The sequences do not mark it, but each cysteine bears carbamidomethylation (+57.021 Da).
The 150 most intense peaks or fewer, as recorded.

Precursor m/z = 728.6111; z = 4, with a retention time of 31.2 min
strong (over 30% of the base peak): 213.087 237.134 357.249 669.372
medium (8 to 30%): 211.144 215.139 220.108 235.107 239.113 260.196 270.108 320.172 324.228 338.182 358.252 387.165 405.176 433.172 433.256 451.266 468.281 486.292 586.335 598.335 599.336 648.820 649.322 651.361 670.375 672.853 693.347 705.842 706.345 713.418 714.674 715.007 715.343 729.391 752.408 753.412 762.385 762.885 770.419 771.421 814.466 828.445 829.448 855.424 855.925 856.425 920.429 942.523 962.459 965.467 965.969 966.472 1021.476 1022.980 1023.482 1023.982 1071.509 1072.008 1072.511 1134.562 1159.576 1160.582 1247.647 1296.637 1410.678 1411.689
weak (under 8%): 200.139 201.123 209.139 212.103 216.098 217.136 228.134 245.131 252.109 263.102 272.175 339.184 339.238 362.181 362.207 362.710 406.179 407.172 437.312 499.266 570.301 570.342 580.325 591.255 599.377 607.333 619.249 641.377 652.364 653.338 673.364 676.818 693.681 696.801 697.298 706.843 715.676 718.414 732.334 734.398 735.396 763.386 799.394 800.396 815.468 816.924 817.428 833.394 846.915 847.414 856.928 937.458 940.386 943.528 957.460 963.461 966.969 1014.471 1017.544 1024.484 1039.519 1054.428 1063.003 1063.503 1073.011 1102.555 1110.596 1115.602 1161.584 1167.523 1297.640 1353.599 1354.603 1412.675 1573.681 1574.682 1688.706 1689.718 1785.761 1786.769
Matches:
- VHTLFATPDGYWINHGCGATNLEPLK, probability 99%
Precursor mass error: +1.0 ppm; Explained intensity: 71%; Bonds covered: 22 of 25; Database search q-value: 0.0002; Observed mass: 2910.415 Da
Peak assignments:
- y2, 260.20
- y3, 357.25
- y4, 486.29
- y5, 599.38
- y6, 713.42
- y7, 814.47
- y9, 942.52
- y10, 1102.56
- y11, 1159.58
- y12, 1296.64
- y12++, 648.82
- y13, 1410.68
- y13++, 705.84
- y14++, 762.39
- y15++, 855.42
- y17++, 965.47
- y18++, 1022.98
- y19++, 1071.51
- y19+++, 714.67
- b2, 237.13
- b3, 338.18
- b4, 451.27
- b5, 598.34
- b6, 669.37
- b7, 770.42
- b10, 1039.52
- y3-H2O, 339.24
- y4-H2O, 468.28
- y15-NH3++, 846.92
- y18-NH3++, 1014.47
- b3-H2O, 320.17
- b4-H2O, 433.26
- b5-H2O, 580.33
- b6-H2O, 651.36
- b7-H2O, 752.41
- b14-H2O++, 799.39
- a2, 209.14
- a5, 570.34
- a6, 641.38
- int. IN-CO, 200.14
- int. PL, 211.14
- int. PD, 213.09
- int. TL, 215.14
- int. TN, 216.10
- int. IN, 228.13
- int. HT, 239.11
- int. NH, 252.11
- int. PDG, 270.11
- int. TLF, 362.21
- int. GYW, 407.17
- int. PDGY, 433.17
- int. HTLF, 499.27
- int. PDGYW, 619.25
- int. PDGYWI, 732.33
- b3 isotope, 339.18
- y3 isotope, 358.25
- b5 isotope, 599.34
- y12++ isotope, 649.32
- b6-H2O isotope, 652.36
- b6 isotope, 670.38
- y13++ isotope, 706.35
- y13++ 2nd isotope, 706.84
- y19+++ isotope, 715.01
- y19+++ 2nd isotope, 715.34
- y19+++ 3rd isotope, 715.68
- b7-H2O isotope, 753.41
- y14++ isotope, 762.89
- y14++ 2nd isotope, 763.39
- b7 isotope, 771.42
- y7 isotope, 815.47
- y15-NH3++ isotope, 847.41
- y15++ isotope, 855.93
- y15++ 2nd isotope, 856.43
- y15++ 3rd isotope, 856.93
- y9 isotope, 943.53
- y17++ isotope, 965.97
- y17++ 2nd isotope, 966.47
- y17++ 3rd isotope, 966.97
- y18++ isotope, 1023.48
- y18++ 2nd isotope, 1023.98
- y18++ 3rd isotope, 1024.48
- y19++ isotope, 1072.01
- y19++ 2nd isotope, 1072.51
- y19++ 3rd isotope, 1073.01
- y11 isotope, 1160.58
- y11 2nd isotope, 1161.58
- y12 isotope, 1297.64
- y13 isotope, 1411.69

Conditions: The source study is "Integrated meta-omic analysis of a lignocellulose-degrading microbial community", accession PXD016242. Sample details: organism: SEM1b microbial consortium (Ruminiclostridium thermocellum, Coprothermobacter proteolyticus, Methanothermobacter thermautotrophicus and others); material: cells from culture; medium: spruce cellulose medium; time: 13 h. Digestion enzyme: trypsin. Which instrument and fragmentation? Q Exactive and HCD.